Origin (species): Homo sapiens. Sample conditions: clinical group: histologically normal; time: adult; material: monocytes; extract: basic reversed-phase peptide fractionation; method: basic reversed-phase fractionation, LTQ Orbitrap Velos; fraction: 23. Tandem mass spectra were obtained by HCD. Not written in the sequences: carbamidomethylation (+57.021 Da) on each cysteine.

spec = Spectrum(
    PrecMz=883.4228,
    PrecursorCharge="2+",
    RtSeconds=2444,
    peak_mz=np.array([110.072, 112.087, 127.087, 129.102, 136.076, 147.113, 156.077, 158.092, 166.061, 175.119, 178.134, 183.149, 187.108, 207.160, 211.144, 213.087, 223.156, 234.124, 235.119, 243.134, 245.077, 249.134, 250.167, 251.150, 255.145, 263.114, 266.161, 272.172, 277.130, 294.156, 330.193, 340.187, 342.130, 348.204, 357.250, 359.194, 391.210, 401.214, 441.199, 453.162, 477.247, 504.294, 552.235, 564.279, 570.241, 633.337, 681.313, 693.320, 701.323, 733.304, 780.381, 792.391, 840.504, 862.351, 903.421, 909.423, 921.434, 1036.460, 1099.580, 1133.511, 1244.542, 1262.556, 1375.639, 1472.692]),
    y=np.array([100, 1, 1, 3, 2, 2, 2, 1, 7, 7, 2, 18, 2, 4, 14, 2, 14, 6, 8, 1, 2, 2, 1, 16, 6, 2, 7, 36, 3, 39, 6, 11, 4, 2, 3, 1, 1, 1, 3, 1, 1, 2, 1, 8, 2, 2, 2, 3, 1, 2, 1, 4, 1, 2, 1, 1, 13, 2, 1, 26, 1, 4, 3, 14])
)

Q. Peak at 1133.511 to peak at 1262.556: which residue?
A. The step is 129.045; glutamate (E) has residue mass 129.043 and matches it.

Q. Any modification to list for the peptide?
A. Yes, modified as follows: carbamylation on the N-terminus.

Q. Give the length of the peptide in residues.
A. Peptide length = 14 residues.

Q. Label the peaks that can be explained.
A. 110.072 [immonium H] | 112.087 [immonium R-NH3] | 129.102 [a(1)] | 136.076 [immonium Y] | 158.092 [y(1)-NH3] | 175.119 [y(1)] | 183.149 [internal PL-CO] | 211.144 [internal PL] | 213.087 [internal PD] | 235.119 [internal HP] | 243.134 [internal LE] | 245.077 [internal DE] | 255.145 [y(2)-NH3] | 266.161 [a(2)] | 272.172 [y(2)] | 294.156 [b(2)] | 340.187 [internal PLE] | 342.130 [internal EPD] | 348.204 [internal HPL] | 391.210 [b(3)] | 401.214 [y(3)] | 441.199 [internal PDEV] | 477.247 [internal HPLE] | 504.294 [b(4)] | 564.279 [y(4)] | 570.241 [internal PDEVE] | 633.337 [b(5)] | 681.313 [internal PLEPDE] | 693.320 [y(5)] | 733.304 [internal PDEVEY] | 792.391 [y(6)] | 903.421 [y(7)-H2O] | 921.434 [y(7)] | 1036.460 [y(8)] | 1133.511 [y(9)] | 1244.542 [y(10)-H2O] | 1262.556 [y(10)] | 1375.639 [y(11)] | 1472.692 [y(12)]

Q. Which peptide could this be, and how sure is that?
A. (+43.01)-LHPLEPDEVEYEPR, 99%

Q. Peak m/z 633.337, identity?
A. m/z 633.337 is identified as b(5), representing the first 5 residues (LHPLE), charge 1+.